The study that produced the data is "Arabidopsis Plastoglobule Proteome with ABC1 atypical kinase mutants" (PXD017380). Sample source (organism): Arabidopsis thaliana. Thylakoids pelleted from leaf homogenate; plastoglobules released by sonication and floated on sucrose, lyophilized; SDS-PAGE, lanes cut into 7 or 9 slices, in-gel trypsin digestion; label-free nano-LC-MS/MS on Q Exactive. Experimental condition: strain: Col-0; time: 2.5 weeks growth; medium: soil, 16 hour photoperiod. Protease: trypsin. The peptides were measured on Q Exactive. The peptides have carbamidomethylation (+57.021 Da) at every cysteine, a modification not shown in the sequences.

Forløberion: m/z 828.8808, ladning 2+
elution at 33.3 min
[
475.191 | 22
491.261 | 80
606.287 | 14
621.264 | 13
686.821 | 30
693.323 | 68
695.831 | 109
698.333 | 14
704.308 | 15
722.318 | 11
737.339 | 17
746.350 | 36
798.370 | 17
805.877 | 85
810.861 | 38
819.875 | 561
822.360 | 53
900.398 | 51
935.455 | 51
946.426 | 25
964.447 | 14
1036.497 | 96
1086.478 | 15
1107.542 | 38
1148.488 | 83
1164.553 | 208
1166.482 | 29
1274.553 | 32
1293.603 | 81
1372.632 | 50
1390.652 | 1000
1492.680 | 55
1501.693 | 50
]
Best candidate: [+27.9949]-HTPEGATLESDWSAK (moderate, 80%) or HT[+27.9949]PEGATLESDWSAK (very low, 10%)
Assignments (first sequence):
- 475.19: b4-H2O
- 491.26: y4
- 606.29: y5
- 621.26: b6
- 686.82: y13-H2O++
- 693.32: y6
- 695.83: y13++
- 704.31: b7-H2O
- 722.32: b7
- 737.34: y14-H2O++
- 746.35: y14++
- 819.88: prec-H2O++
- 822.36: y7
- 935.46: y8
- 946.43: b9-H2O
- 964.45: b9
- 1036.50: y9
- 1107.54: y10
- 1148.49: b11-H2O
- 1164.55: y11
- 1166.48: b11
- 1293.60: y12
- 1372.63: y13-H2O
- 1390.65: y13